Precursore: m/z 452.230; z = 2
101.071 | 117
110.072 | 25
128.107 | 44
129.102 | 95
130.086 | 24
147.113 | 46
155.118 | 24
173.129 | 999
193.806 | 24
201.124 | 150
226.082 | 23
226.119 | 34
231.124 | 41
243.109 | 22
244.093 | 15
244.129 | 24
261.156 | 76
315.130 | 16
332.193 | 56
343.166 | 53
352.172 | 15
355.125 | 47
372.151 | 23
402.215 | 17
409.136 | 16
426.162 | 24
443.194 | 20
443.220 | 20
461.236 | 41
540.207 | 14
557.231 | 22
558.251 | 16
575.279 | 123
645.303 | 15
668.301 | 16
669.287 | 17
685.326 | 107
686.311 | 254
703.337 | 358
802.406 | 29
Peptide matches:
1. TVQNEANK, 0.99
PTMs: none | Calculated monoisotopic mass: 902.4458 Da | Intensity explained: 88% | Bond coverage: 7 of 7 | Species: Homo sapiens | Measured neutral mass: 902.445 Da
Annotated peaks:
147.113  y1 +K
261.156  y2 +N
332.193  y3 +A
461.236  y4 +E
231.124  y4 2+
575.279  y5 +N
703.337  y6 +Q
352.172  y6 2+
802.406  y7 +V
201.124  b2 +TV
443.220  b4 +QN
129.102  y1-H2O
130.086  y1-NH3
244.129  y2-NH3
558.251  y5-NH3
685.326  y6-H2O
686.311  y6-NH3
343.166  y6-H2O 2+
173.129  a2
226.082  internal-NE-H2O
243.109  internal-QN
244.093  internal-NE
315.130  internal-NEA
372.151  internal-QNE
101.071  Imm-Q

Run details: The sample was sourced from Homo sapiens. Conditions of this sample: material: blood plasma; clinical group: obesity; extract: undepleted plasma digest. The spectra were recorded with HCD fragmentation.